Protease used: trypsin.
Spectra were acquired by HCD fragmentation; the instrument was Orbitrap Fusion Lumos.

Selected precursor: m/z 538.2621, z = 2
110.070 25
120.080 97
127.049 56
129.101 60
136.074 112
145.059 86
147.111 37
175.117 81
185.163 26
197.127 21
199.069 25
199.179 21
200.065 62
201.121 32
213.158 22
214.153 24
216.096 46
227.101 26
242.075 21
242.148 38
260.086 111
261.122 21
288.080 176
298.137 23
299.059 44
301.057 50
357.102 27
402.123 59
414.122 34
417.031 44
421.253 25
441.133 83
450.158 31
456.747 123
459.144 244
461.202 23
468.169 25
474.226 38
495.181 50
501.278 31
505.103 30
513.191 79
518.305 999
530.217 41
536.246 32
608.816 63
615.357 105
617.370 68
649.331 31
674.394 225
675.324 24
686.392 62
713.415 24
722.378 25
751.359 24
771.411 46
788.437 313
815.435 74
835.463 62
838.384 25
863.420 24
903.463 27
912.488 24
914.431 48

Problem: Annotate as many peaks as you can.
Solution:
y1	175.117
y3	421.253
y4	518.305
y5	617.370
y6	674.394
y7	788.437
y8	903.463
b2	288.080
b3	402.123
b4	459.144
y4-NH3	501.278
y7-NH3	771.411
b4-H2O	441.133
a1	145.059
a2	260.086
internal-VP	197.127
imm F	120.080

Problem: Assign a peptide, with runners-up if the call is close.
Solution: (+57.02)-DDNGVPFVR (0.85)

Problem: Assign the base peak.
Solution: m/z 518.305 = y4; the last 4 residues (PFVR), charge 1+.